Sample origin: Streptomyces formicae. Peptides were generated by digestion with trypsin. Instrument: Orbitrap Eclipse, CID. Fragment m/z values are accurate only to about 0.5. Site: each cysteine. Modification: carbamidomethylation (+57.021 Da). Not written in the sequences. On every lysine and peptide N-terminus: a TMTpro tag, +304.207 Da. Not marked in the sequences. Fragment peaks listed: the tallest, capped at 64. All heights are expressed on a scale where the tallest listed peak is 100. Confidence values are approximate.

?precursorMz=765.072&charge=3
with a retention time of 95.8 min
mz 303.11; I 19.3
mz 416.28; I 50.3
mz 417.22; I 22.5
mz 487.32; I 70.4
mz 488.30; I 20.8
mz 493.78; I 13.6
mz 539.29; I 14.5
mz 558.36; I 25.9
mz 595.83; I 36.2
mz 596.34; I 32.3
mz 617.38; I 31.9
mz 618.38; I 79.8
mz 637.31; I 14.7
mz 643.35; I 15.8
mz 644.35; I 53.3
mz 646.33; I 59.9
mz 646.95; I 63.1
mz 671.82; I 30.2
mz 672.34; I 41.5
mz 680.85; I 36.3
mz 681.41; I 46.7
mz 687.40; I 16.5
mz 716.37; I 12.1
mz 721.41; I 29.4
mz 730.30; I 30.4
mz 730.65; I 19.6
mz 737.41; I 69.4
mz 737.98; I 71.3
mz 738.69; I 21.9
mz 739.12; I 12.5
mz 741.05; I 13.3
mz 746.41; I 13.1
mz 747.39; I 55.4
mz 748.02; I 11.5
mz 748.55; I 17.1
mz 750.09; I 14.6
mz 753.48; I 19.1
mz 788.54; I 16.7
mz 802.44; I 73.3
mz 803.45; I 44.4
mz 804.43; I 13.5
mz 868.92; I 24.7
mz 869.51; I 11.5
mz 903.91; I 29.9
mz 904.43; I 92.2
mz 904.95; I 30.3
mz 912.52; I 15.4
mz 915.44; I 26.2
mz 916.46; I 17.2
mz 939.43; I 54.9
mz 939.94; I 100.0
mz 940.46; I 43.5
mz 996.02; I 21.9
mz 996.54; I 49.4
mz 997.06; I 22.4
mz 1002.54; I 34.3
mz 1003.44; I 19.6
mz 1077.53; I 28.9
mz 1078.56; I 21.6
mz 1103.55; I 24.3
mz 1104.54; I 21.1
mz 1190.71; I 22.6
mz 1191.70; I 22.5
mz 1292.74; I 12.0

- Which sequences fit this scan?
  #1 LLADACEITSLDEAALQR (confidence 99%)

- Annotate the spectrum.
  303.11	y_2
416.28	y_3
487.32	y_4
488.30	y_4 iso1
558.36	y_5
646.33	b_9²⁺
680.85	b_10-H2O²⁺
687.40	y_6
737.41	b_11-H2O²⁺
746.41	b_11²⁺
753.48	y_13²⁺
788.54	b_5
802.44	y_7
803.45	y_7 iso1
868.92	b_13²⁺
904.43	b_14²⁺
915.44	y_8
916.46	y_8 iso1
939.94	b_15²⁺
996.02	b_16²⁺
1002.54	y_9
1003.44	y_9 iso1
1077.53	b_7
1078.56	b_7 iso1
1103.55	y_10
1104.54	y_10 iso1
1190.71	b_8

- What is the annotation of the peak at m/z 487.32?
  m/z 487.32 = y_4; the last 4 residues (ALQR), charge 1+.

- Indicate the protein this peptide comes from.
  TrkA family potassium uptake protein (J4032_09535, A0ABY3WHW6), residues 47 to 64 (not unique: other genes encoding it, 1).

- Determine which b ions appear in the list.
  b5, b7, b8, b9, b11, b13, b14, b15 and b16.

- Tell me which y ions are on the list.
  y2, y3, y4, y5, y6, y7, y8, y9, y10 and y13.